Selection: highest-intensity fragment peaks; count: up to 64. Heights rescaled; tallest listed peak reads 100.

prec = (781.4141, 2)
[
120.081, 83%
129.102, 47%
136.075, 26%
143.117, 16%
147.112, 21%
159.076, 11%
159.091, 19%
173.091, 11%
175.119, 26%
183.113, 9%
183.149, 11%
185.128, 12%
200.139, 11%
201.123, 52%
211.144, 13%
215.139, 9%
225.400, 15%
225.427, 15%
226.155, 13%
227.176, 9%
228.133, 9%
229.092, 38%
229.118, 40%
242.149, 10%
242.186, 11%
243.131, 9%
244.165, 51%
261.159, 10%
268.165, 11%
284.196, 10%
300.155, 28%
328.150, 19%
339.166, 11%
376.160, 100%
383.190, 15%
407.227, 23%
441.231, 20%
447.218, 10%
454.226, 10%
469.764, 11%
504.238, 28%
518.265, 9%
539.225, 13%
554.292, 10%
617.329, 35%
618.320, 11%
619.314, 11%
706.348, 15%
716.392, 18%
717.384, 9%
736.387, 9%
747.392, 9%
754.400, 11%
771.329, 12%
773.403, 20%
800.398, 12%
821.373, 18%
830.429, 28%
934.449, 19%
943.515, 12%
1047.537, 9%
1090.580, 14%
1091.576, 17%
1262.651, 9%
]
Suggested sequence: DLATAFLNVLGNE[Carbamidomethyl]K
Estimated confidence: 0.75
Also possible: none close
Measured neutral mass: 1560.814 Da
Marked peaks:
| m/z | ion |
|---|---|
| 120.08 | imm F |
| 129.10 | y1-H2O |
| 147.11 | y1 |
| 201.12 | a2 |
| 229.12 | b2 |
| 300.16 | b3 |
| 383.19 | b4-H2O |
| 447.22 | y3 |
| 454.23 | b5-H2O |
| 504.24 | y4 |
| 617.33 | y5 |
| 619.31 | b6 |
| 716.39 | y6 |
| 830.43 | y7 |
| 943.52 | y8 |
| 1090.58 | y9 |
| 1091.58 | y9 13C |
| 1262.65 | y11 |

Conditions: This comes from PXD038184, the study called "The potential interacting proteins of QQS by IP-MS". Sample organism: Arabidopsis thaliana. Experimental condition: material: anthers; time: flower stage 12-15; extract: immunoprecipitate. Cleaved with trypsin. Mass spectrometer: LTQ. Fragmentation method: HCD.